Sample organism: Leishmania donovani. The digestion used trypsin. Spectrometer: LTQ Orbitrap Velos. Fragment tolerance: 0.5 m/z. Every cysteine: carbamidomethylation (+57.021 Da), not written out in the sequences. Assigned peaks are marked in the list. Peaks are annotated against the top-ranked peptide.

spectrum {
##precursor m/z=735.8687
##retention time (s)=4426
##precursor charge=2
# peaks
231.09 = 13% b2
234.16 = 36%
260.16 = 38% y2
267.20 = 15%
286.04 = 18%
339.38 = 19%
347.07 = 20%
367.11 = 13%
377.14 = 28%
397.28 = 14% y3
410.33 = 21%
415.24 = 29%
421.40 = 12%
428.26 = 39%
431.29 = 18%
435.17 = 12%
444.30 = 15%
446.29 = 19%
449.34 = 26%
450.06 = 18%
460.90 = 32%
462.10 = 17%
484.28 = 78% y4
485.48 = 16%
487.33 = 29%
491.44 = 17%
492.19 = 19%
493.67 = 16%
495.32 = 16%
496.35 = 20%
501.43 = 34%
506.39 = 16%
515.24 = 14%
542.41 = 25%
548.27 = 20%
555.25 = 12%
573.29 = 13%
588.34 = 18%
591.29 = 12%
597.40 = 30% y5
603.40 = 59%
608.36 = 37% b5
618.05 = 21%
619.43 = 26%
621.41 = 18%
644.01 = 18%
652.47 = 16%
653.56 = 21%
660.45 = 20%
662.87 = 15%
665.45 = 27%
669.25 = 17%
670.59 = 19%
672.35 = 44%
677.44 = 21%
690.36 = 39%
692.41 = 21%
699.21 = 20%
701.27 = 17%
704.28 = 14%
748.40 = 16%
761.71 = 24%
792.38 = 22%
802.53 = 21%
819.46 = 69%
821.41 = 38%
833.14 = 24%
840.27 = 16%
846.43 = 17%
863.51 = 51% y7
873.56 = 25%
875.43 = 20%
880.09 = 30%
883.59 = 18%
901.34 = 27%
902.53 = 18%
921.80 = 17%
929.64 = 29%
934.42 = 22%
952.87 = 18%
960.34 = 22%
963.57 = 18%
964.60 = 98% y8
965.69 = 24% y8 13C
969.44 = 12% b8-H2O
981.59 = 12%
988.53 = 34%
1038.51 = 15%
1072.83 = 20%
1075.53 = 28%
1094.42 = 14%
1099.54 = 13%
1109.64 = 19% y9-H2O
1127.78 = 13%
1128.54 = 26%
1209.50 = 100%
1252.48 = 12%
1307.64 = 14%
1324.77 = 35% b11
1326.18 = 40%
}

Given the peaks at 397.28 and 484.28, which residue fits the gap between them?
Gap 87.00: serine (S), residue mass 87.03.

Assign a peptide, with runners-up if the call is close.
1. DDIYTEHISHIK - 99%

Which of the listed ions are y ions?
y2, y3, y4, y5, y7 and y8.

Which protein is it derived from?
Prolyl endopeptidase (CGC21_36940, A0A3Q8IGZ3), residues 84 to 95; number of other genes with the same peptide: 2.

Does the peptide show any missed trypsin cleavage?
No, none.

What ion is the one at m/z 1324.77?
mz=1324.77; ion=b11; description=the first 11 residues (DDIYTEHISHI), charge 1+